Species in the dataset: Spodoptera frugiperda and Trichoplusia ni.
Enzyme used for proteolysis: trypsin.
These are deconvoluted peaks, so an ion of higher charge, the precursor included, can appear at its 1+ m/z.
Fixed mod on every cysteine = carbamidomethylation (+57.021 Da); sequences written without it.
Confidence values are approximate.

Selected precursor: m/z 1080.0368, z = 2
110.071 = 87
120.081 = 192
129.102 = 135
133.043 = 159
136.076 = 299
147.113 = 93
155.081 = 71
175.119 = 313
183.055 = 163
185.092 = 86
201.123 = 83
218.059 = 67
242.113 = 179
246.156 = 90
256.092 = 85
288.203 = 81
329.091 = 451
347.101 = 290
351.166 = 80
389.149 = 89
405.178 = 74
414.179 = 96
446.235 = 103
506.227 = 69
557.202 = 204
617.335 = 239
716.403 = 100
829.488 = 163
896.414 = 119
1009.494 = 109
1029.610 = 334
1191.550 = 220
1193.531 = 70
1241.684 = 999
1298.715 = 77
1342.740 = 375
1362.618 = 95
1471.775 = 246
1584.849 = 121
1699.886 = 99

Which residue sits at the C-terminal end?
R, that is, arginine.

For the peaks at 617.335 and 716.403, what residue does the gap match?
Gap of 99.068 observed, consistent with residue mass 99.068 for valine (V).

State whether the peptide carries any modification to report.
None.

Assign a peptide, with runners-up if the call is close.
EGCIDLETPDSILVNTNIR
Conf.: very high, 99%

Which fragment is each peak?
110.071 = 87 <?>
120.081 = 192 <?>
129.102 = 135 <?>
133.043 = 159 <imm. C(cam)>
136.076 = 299 <?>
147.113 = 93 <?>
155.081 = 71 <?>
175.119 = 313 <y1>
183.055 = 163 <?>
185.092 = 86 <?>
201.123 = 83 <SI internal>
218.059 = 67 <GC internal>
242.113 = 179 <?>
246.156 = 90 <?>
256.092 = 85 <?>
288.203 = 81 <y2>
329.091 = 451 <b3-H2O>
347.101 = 290 <b3>
351.166 = 80 <?>
389.149 = 89 <CID internal>
405.178 = 74 <?>
414.179 = 96 <?>
446.235 = 103 <?>
506.227 = 69 <?>
557.202 = 204 <b5-H2O>
617.335 = 239 <y5>
716.403 = 100 <y6>
829.488 = 163 <y7>
896.414 = 119 <?>
1009.494 = 109 <?>
1029.610 = 334 <y9>
1191.550 = 220 <?>
1193.531 = 70 <?>
1241.684 = 999 <y11>
1298.715 = 77 <?>
1342.740 = 375 <y12>
1362.618 = 95 <?>
1471.775 = 246 <y13>
1584.849 = 121 <y14>
1699.886 = 99 <y15>

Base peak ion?
m/z 1241.684 is assigned as y11, that is, the last 11 residues (PDSILVNTNIR), charge 1+.

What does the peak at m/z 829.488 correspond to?
That peak, m/z 829.488, is y7: the last 7 residues (LVNTNIR), charge 1+.